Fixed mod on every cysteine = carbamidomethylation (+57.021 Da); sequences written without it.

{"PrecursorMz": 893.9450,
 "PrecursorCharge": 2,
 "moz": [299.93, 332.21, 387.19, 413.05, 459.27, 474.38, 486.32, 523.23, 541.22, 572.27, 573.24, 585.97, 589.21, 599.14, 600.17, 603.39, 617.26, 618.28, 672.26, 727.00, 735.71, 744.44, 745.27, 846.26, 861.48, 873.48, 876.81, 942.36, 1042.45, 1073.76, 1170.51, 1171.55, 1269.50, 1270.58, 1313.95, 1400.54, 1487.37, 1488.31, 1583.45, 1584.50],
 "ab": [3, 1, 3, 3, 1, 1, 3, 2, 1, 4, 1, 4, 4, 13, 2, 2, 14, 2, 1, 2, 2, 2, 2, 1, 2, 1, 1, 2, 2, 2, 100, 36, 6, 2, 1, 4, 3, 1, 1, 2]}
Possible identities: {"LWSMVPAEQAAEAAGAGK": "99%"}
Theoretical neutral mass: 1785.8720 Da | Precursor error: +1.9 ppm | Share of listed intensity explained: 82% | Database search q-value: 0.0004 | Source protein: 60S ribosomal protein L27a (P0616D06.101, A0A0P0X901) | Organism: Oryza sativa | Measured neutral mass: 1785.875 Da
Fragment assignments: 332.21: y4 | 1170.51: y13 | 585.97: y13(2+) | 1269.50: y14 | 1400.54: y15 | 744.44: y16(2+) | 299.93: b2 | 387.19: b3 | 617.26: b5 | 1042.45: b9 | 599.14: b5-18 | 589.21: a5 | 600.17: b5-18 13C | 618.28: b5 13C | 1171.55: y13 13C | 1270.58: y14 13C

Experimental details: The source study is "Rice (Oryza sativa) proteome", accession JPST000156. Species of origin: Oryza sativa. Sample details: material: undifferentiated cultured cells; extract: tryptic digest. Protease for the digest: trypsin. These spectra were measured on LTQ Orbitrap. Fragment m/z values are accurate only to about 0.5.